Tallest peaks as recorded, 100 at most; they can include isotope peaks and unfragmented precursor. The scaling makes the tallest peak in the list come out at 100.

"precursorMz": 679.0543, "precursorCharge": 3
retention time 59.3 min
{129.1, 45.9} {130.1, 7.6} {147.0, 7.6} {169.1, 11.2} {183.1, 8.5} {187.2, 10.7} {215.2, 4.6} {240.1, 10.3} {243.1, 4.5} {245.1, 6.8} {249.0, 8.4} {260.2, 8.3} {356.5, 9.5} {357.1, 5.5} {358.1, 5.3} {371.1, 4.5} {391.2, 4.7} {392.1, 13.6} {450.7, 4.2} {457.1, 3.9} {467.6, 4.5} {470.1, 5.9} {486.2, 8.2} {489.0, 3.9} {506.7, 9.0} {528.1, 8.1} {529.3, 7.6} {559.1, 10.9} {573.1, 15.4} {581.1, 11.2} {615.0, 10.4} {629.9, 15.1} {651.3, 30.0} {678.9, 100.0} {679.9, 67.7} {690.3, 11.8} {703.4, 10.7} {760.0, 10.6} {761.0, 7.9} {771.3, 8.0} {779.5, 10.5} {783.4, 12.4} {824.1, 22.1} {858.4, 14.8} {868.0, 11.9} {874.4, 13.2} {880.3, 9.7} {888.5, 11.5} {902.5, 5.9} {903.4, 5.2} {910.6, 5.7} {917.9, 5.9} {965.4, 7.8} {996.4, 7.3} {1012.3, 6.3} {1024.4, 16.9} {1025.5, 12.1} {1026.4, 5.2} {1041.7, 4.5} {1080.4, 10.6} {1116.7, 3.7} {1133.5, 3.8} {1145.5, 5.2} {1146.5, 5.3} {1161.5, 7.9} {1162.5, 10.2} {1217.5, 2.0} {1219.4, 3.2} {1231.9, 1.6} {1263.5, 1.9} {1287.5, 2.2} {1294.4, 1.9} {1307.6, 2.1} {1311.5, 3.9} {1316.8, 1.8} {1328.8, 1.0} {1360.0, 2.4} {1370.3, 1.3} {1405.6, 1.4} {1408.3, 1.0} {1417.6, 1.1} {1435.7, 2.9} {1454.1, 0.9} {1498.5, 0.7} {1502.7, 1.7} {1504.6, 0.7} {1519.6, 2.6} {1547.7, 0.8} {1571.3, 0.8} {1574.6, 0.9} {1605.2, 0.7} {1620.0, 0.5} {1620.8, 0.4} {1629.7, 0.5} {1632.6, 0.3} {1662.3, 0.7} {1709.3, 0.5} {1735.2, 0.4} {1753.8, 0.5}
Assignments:
260.2 y2 +KI
874.4 y7
506.7 y8(2+) +H
357.1 b3 +RIS
470.1 b4 +I
356.5 b6(2+) +NQ
392.1 b7(2+) +A
1024.4 b9 +LQ
1161.5 b10 +H
581.1 b10(2+)
629.9 b11(2+) +P
1405.6 b12 +F
703.4 b12(2+)
760.0 b13(2+) +I
824.1 b14(2+) +Q
888.5 b15(2+) +E
243.1 y2-NH3
371.1 y3-H2O
129.1 a1
783.4 b7 or y13(2+)
1025.5 b9 13C
First choice: RISINQALQHPFIQEKI
Confidence: 0.99
Not ruled out: nothing close
Modifications: none
Chemical formula: C92H151N27O25
Theoretical neutral mass: 2034.1374 Da
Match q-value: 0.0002
Observed mass: 2034.141 Da
Residues the ladder does not order: R1-S3, N5-Q6, L8-Q9, K16-I17

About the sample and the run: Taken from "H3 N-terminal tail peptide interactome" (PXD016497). The sample was sourced from Xenopus laevis. The sample was digested using trypsin. Acquired on Orbitrap Fusion with HCD. MS2 resolution: low (0.5 m/z tolerance).